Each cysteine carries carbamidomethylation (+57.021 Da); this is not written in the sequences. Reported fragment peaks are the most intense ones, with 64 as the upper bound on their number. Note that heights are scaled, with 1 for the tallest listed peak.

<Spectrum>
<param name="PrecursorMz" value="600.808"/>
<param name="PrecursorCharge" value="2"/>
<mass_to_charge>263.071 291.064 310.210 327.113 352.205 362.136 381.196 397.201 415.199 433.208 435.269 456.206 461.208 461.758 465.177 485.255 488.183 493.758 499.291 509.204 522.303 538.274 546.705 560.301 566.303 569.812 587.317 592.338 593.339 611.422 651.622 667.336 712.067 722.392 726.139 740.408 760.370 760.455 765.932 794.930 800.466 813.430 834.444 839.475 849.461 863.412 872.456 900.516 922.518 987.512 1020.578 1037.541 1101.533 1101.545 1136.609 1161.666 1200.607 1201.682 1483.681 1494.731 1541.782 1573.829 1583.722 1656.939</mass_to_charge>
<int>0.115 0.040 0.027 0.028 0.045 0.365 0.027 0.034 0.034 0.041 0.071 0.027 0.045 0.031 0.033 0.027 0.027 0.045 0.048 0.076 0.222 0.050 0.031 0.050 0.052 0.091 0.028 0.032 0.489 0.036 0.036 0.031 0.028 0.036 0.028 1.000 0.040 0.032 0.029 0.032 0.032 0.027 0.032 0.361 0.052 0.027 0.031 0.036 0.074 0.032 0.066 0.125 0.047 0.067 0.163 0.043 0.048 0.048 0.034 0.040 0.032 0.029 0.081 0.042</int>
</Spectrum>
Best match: VDM(ox)VFASFIR
ID confidence: 0.99
Modified residues: oxidation on M3 | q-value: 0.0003 | Protein match: Pyruvate kinase PKM (Pkm, P52480) | Position in protein: 237-246 | Neutral mass: 1199.601 Da | Peptide ends: one end was not made by the enzyme | Stretches of unproven order: F8-R10
Peak assignments: y(3) = 435.269; y(4) = 522.303; y(5) = 593.339; y(6) = 740.408; y(7) = 839.475; y(8)++ = 493.758; y(9) = 1101.545; b(3) = 362.136; b(4) = 461.208; y(6)-H2O = 722.392; y(8)-CH4SO = 922.518; y(8)-CH4SO++ = 461.758; y(9)-CH4SO = 1037.541; a(4) = 433.208; parent = 1200.607; internal-DM(ox) = 263.071; internal-DM(ox)VF = 509.204

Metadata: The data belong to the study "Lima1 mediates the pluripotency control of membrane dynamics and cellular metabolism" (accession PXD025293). The sample analysed here came from Mus musculus. Sample conditions: treatment: proximity-dependent biotinylation of Lima1 interactors; extract: anti-biotin antibody enrichment of biotinylated peptides. Proteins were digested with trypsin. The experiment used timsTOF Pro as its mass spectrometer. Where isotope peaks gave a fragment's charge, it was converted to its singly charged m/z.